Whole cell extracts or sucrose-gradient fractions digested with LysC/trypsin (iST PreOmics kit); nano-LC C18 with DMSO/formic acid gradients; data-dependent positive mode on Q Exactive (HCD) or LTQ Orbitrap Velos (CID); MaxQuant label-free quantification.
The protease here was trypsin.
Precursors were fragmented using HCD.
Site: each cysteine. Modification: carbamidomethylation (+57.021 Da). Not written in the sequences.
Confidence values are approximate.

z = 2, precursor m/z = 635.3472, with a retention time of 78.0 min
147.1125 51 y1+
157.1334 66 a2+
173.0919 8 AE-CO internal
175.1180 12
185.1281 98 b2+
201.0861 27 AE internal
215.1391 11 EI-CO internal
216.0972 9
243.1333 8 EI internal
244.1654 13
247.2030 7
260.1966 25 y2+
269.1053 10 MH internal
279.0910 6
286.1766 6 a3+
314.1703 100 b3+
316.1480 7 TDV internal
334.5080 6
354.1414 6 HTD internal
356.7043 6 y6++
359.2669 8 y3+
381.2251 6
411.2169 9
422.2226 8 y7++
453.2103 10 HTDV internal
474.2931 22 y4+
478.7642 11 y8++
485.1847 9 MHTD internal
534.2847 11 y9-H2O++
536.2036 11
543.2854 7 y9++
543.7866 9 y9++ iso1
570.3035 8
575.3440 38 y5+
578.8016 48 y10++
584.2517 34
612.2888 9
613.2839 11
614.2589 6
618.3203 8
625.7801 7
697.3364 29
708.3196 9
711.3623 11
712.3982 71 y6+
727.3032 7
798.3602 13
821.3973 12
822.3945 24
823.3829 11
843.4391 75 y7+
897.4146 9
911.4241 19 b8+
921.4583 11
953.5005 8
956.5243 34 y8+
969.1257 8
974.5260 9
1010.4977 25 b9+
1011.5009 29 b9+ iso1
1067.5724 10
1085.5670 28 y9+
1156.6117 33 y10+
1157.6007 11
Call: IAEIMHTDVLK
Certainty: confident
Precursor error: -0.0 ppm | Cleavages seen: 10 of 10 | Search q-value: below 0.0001 | Source protein: Magnesium transporter MgtE (B9G79_06530, A0A1Z3N725) | Residues: 184-194 | Protein's organism: Bdellovibrio bacteriovorus | Measured neutral mass: 1268.680 Da